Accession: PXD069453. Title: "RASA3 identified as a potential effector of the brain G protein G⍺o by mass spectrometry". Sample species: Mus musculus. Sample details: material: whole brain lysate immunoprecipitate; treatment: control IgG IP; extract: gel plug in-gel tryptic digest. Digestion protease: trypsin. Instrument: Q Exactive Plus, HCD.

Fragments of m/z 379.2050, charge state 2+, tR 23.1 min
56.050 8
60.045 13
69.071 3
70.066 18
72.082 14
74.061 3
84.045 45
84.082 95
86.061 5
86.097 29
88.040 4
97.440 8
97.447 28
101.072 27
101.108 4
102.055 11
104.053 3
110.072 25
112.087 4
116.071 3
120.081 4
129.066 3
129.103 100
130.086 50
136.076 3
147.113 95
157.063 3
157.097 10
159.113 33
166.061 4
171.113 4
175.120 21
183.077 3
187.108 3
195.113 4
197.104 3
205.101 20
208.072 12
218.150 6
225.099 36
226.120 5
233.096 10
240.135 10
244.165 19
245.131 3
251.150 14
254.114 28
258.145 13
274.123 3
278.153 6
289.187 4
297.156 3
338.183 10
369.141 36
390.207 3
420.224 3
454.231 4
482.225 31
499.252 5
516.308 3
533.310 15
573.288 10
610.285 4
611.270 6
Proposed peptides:
1. SHIMAAK - 0.99
PTMs: none
Theoretical neutral mass: 756.3952 Da
Precursor mass error: +0.3 ppm
Matched intensity: 49%
Cleavages seen: 5 of 6
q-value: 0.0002
From protein: T-complex protein 1 subunit epsilon (Cct5, P80316)
Location: 36-42
Peaks accounted for: y1 at 147.113 | y2 at 218.150 | y3 at 289.187 | y4 at 420.224 | y5 at 533.310 | b2 at 225.099 | b3 at 338.183 | y1-H2O at 129.103 | y1-NH3 at 130.086 | a1 at 60.045 | a2 at 197.104 | int(MAA) at 274.123 | Imm-K-NH3 at 84.082 | Imm-L/I at 86.097 | Imm-K at 101.108 | Imm-M at 104.053 | Imm-H at 110.072